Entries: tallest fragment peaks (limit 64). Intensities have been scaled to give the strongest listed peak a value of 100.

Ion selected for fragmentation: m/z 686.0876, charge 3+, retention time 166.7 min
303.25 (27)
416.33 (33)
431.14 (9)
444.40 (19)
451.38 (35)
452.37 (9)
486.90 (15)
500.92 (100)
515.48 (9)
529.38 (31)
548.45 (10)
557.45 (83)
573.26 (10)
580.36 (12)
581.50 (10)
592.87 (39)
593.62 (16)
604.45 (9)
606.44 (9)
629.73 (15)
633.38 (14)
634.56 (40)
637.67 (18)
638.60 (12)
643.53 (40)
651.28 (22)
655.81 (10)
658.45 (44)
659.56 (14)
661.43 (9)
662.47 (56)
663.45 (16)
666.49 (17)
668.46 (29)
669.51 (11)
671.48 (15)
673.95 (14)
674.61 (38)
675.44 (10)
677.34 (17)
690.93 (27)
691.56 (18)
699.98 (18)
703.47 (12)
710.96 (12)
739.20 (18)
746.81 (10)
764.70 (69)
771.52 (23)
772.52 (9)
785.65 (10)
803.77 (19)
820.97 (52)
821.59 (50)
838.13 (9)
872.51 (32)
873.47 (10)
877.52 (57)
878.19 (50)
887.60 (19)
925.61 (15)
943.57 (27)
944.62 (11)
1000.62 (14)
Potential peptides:
1) [TMTpro]-PLFPQILATIELLQR: 99%
Modified residues: a TMTpro tag on the N-terminus; Calculated monoisotopic mass: 2055.2417 Da; Mass error: -0.3 ppm; Bonds covered: 11 of 14; Protein: Serine/threonine-protein kinase A-Raf (ARAF, P10398); Taxon: Homo sapiens; Observed mass: 2055.241 Da
Peak annotations: 303.25 y2, 416.33 y3, 515.48 b2, 529.38 y4, 557.45 b7^2+, 592.87 b8^2+, 634.56 a3 or b9-H2O^2+, 643.53 b9^2+, 658.45 y5, 659.56 y5 iso1, 662.47 b3, 663.45 b3 iso1, 699.98 b10^2+, 764.70 b11^2+, 771.52 y6, 772.52 y6 iso1, 820.97 b12^2+, 872.51 y7, 873.47 y7 iso1, 877.52 b13^2+, 887.60 b5, 943.57 y8, 944.62 y8 iso1, 1000.62 b6

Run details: Sample: Homo sapiens. The sample: strain: HEK293T; material: cultured cells; extract: AHA-labelled newly synthesized proteins, streptavidin enrichment. Proteins were subjected to digestion with trypsin. Instrument: Orbitrap Fusion Lumos (fragmentation by CID). Fragment tolerance: 0.5 m/z.